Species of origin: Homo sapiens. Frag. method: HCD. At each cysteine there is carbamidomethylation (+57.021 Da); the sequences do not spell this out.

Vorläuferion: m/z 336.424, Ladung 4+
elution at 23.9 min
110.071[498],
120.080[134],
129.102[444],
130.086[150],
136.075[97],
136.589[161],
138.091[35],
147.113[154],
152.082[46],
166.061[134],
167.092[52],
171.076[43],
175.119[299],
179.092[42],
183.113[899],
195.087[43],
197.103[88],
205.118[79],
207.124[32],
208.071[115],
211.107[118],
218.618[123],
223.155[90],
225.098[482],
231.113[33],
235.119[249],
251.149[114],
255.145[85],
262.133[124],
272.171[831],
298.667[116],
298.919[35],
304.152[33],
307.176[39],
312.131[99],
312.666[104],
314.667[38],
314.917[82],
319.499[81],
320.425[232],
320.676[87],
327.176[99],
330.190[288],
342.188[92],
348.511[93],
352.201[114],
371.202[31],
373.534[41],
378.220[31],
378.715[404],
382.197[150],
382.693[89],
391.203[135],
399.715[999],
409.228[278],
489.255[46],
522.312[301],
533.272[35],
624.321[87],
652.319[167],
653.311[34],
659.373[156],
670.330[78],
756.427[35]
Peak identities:
- 110.071: Imm-H
- 136.589: y2 2+
- 175.119: y1
- 197.103: a2
- 205.118: y3 2+
- 225.098: b2
- 255.145: y2-NH3
- 272.171: y2
- 312.131: b3
- 314.667: y10 4+
- 320.425: prec-CH4SO 4+
- 320.676: prec-CH4SO 4+ isotope
- 330.190: y5 2+
- 373.534: y9 3+
- 378.715: y6 2+
- 409.228: y3
- 522.312: y4
- 659.373: y5
- 756.427: y6
Match: SHSM[Oxidation]KPHLHPR (99%)
Modifications: oxidation on M4
Theoretical neutral mass: 1341.6724 Da
Bond coverage: 9 of 10
Protein: Lysozyme g-like protein 2 (LYG2, Q86SG7)
Location: 24-34
Taxon: Homo sapiens
Precursor neutral mass: 1341.667 Da
Residues the ladder does not order: M4-K5